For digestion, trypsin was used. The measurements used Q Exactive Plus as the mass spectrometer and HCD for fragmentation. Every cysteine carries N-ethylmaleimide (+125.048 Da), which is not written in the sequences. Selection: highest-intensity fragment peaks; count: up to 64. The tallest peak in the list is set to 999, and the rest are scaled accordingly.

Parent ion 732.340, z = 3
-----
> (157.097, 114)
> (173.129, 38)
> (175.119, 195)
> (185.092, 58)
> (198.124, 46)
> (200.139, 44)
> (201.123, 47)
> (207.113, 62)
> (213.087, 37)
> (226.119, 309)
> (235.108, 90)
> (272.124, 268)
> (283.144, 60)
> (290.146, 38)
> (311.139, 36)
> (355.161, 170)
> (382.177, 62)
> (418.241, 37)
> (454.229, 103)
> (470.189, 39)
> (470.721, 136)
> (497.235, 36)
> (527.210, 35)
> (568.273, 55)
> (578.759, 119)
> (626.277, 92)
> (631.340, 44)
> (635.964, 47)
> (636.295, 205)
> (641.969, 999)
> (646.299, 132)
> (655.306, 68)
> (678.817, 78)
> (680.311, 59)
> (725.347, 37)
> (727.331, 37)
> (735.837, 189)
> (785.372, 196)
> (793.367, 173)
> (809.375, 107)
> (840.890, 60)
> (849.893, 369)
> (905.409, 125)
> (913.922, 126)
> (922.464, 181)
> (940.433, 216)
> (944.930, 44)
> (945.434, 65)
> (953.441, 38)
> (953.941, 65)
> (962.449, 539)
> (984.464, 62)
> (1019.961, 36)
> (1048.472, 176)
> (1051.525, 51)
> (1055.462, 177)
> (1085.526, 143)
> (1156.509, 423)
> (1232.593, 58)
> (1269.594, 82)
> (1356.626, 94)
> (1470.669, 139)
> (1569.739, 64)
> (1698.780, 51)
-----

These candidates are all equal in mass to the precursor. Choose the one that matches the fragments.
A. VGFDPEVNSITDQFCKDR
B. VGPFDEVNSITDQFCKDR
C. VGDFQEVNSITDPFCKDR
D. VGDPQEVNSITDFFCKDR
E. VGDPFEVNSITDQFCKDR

The peptide is VGDPQEVNSITDFFCKDR (D). The counts of b and y ions that match are 10 for A, 10 for B, 11 for C, 29 for D and 13 for E.

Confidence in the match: 0.99
Matched peaks:
* 641.97 = y15(3+)
* 962.45 = y15(2+)
* 1156.51 = y8
* 849.89 = y13(2+)
* 226.12 = internal PQ
* 272.12 = b3
* 940.43 = y6
* 785.37 = y12(2+)
* 175.12 = y1
* 735.84 = y11(2+)
* 1055.46 = y7
* 1048.47 = y17(2+)
* 793.37 = y5
* 355.16 = internal PQE
* 1470.67 = y11
* 470.72 = y6(2+)
* 646.30 = y4
* 913.92 = y14(2+)
* 905.41 = y14-NH3(2+)
* 578.76 = y8(2+)
* 157.10 = b2
* 454.23 = internal PQEV
* 1356.63 = y10
* 626.28 = b6
* 1269.59 = y9
* 678.82 = y10(2+)
* 655.31 = internal PQEVNS
* 953.94 = y15-NH3(2+)
* 945.43 = b16-NH3(2+) 13C
* 1569.74 = y12
* 840.89 = y13-H2O(2+)
* 680.31 = y16(3+)
* 185.09 = internal DP-CO
* 568.27 = internal PQEVN
* 1698.78 = y13
* 201.12 = internal SI
* 198.12 = internal PQ-CO
* 944.93 = b16-NH3(2+)
* 470.19 = internal DPQE
* 953.44 = b16(2+)
* 173.13 = internal SI-CO
* 290.15 = y2
* 727.33 = y11-NH3(2+)
* 213.09 = internal DP
* 418.24 = y3
* 725.35 = b7
* 1019.96 = y16(2+)
* 497.24 = b5